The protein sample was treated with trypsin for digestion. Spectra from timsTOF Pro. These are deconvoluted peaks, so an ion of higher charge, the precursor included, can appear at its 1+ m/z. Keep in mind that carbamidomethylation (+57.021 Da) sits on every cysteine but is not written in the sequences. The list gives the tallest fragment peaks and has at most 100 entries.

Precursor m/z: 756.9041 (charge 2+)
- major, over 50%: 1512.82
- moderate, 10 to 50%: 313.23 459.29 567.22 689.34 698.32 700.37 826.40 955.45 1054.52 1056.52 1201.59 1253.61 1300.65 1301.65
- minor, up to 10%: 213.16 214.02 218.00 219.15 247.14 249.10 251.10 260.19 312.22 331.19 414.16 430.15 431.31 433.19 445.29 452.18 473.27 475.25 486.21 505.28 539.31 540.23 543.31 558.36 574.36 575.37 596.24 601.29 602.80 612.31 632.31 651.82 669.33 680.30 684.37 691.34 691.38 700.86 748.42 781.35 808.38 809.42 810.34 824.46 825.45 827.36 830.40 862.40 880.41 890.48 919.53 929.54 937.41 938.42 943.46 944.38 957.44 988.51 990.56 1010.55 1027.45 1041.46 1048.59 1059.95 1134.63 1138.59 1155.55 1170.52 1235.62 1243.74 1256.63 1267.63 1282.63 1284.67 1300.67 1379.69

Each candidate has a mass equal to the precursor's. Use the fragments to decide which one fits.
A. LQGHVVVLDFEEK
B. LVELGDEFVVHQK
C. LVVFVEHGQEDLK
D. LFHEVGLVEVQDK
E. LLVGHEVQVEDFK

C fits best. Matched b and y fragment ions: 1 for A, 3 for B, 16 for C, 1 for D and 1 for E.

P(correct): 0.99
Identified fragments: 213.16: b2+, 260.19: y2+, 430.15: int. GQED, 459.29: b4+, 475.25: int. VFVE, 505.28: b9++, 558.36: b5+, 601.29: y10++, 689.34: y6+, 700.37: y12++, 824.46: b7+, 826.40: y7+, 938.42: y8-NH3+, 955.45: y8+, 1054.52: y9+, 1138.59: b10+, 1201.59: y10+, 1235.62: b11-H2O+, 1253.61: b11+, 1282.63: y11-H2O+, 1300.65: y11+, 1301.65: y11+ iso1